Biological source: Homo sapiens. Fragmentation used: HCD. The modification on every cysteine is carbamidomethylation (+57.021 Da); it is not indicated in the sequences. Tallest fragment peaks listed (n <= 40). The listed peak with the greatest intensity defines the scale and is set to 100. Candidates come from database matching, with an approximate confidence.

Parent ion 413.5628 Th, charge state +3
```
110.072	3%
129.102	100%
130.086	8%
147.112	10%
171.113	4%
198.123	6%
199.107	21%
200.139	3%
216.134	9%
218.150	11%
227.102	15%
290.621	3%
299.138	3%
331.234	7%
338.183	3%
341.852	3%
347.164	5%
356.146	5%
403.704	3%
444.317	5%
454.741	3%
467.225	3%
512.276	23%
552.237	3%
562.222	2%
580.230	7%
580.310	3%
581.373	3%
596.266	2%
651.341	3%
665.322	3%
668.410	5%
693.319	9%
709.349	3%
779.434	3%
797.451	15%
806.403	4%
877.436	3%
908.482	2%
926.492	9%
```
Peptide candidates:
1) SKPEESHLLAK | 99%
Molecular formula: C54H91N15O18; Mass error: -0.1 ppm; Intensity explained: 84%; Bond coverage: 9 of 10; Source protein: Proenkephalin-A (PENK, P01210); Species: Homo sapiens; Precursor neutral mass: 1237.667 Da
Peak labels: 110.072 (imm. H); 129.102 (y1-H2O); 130.086 (y1-NH3); 147.112 (y1); 198.123 (b2-H2O); 199.107 (b2-NH3); 200.139 (y2-H2O); 216.134 (b2); 218.150 (y2); 227.102 (internal PE); 331.234 (y3); 338.183 (internal SHL); 341.852 (y9+++); 356.146 (internal PEE); 444.317 (y4); 454.741 (y8-H2O++); 467.225 (internal ESHL); 512.276 (y9++); 581.373 (y5); 668.410 (y6); 693.319 (internal PEESHL); 779.434 (y7-H2O); 797.451 (y7); 908.482 (y8-H2O); 926.492 (y8)